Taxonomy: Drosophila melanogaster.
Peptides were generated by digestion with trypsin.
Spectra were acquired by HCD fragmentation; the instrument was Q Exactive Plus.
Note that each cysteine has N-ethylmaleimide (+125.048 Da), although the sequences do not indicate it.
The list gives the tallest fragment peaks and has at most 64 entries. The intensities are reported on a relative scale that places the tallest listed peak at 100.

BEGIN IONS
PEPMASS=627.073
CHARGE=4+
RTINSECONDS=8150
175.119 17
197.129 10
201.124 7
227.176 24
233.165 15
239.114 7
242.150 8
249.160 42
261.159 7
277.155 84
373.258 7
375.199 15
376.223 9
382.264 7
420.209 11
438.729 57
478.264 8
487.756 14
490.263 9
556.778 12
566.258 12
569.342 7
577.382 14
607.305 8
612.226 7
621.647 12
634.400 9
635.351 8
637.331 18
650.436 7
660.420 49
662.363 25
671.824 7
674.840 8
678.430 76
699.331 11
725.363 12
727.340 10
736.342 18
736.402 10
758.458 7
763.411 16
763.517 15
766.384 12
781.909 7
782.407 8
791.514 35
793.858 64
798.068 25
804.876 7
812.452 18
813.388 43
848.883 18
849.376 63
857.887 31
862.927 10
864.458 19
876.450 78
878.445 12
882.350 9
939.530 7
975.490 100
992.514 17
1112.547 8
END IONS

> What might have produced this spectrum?
LPRPLTIQDEETHPDQFIAER - confident, 99%

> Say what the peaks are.
y1	175.119
internal-FI-28	233.165
internal-TH	239.114
internal-IQ	242.150
internal-FI	261.159
y3	375.199
y9(2+)	556.778
b5	577.382
y10(2+)	607.305
y5	635.351
a6	650.436
b6-18	660.420
y11(2+)	671.824
b6	678.430
y12-18(2+)	727.340
y12(2+)	736.342
y6	763.411
a7	763.517
b7	791.514
y13(2+)	793.858
y20(3+)	798.068
y14-18(2+)	848.883
y14-17(2+)	849.376
y14(2+)	857.887
b15-18(2+)	862.927
y7	878.445
y8	975.490
y9	1112.547